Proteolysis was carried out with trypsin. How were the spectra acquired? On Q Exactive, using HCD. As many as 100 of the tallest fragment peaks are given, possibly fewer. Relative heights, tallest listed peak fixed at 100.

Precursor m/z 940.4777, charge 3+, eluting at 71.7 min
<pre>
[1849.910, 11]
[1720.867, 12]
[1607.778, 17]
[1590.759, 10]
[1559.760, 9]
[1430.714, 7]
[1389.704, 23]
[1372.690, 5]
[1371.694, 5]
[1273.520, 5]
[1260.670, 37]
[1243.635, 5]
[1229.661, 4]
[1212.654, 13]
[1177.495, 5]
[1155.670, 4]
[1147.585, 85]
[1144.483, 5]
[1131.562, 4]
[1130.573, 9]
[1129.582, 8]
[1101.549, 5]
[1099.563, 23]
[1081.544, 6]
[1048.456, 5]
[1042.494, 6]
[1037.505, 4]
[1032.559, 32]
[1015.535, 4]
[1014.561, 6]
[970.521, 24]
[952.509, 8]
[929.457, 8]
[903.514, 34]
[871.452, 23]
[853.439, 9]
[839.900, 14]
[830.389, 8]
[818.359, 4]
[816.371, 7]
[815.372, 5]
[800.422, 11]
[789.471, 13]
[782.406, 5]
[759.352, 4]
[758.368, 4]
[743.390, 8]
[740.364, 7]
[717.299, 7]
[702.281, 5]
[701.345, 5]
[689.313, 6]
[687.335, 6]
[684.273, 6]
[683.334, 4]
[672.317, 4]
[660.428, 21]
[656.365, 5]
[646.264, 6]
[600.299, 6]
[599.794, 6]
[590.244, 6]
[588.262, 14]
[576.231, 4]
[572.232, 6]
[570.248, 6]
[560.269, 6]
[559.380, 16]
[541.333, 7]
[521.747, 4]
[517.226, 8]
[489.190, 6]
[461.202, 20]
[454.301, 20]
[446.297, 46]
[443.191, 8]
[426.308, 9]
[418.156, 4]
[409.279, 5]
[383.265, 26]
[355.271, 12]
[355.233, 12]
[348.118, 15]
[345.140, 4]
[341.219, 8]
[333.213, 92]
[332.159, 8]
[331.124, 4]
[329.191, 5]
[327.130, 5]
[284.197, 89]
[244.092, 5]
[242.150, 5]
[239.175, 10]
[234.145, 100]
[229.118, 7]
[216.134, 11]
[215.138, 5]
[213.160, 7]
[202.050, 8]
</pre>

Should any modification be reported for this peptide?
Yes. Mods: dioxidation on W14.

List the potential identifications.
1. GILVASDSGAVELW[Dioxidation]ELDENETLIVSK (high)

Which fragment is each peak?
234.145 = y2, 333.213 = y3, 284.197 = b3, 1147.585 = y10, 446.297 = y4, 1260.670 = y11, 903.514 = y8, 1032.559 = y9, 383.265 = b4, 970.521 = b11, 871.452 = b10, 1099.563 = b12, 1389.704 = y12, 660.428 = y6, 461.202 = int. ELW[Dioxidation], 454.301 = b5, 1607.778 = y13, 559.380 = y5, 348.118 = int. W[Dioxidation]E, 789.471 = y7, 1212.654 = b13, 1720.867 = y14, 355.271 = a4, 1849.910 = y15, 216.134 = y2-H2O, 800.422 = b9, 1590.759 = y13-NH3, 1559.760 = b15, 426.308 = a5, 853.439 = b10-H2O, 1129.582 = y10-H2O, 952.509 = b11-H2O, 743.390 = b8, 443.191 = int. ELW[Dioxidation]-H2O, 332.159 = int. LW[Dioxidation], 213.160 = int. LV, 541.333 = b6, 229.118 = int. VE, 1430.714 = b14, 590.244 = int. ELW[Dioxidation]E, 560.269 = int. VELW[Dioxidation], 1081.544 = b12-H2O, 327.130 = int. NET-H2O, 782.406 = b9-H2O, 215.138 = y4-NH3++, 656.365 = b7, 1243.635 = y11-NH3, 1372.690 = y12-NH3, 1371.694 = y12-H2O, 244.092 = int. EN, 576.231 = int. W[Dioxidation]ELD, 1015.535 = y9-NH3, 331.124 = int. DSGA, 345.140 = int. NET

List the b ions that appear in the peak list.
b3, b4, b5, b6, b7, b8, b9, b10, b11, b12, b13, b14 and b15.

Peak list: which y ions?
y2, y3, y4, y5, y6, y7, y8, y9, y10, y11, y12, y13, y14 and y15.

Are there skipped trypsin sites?
It has none.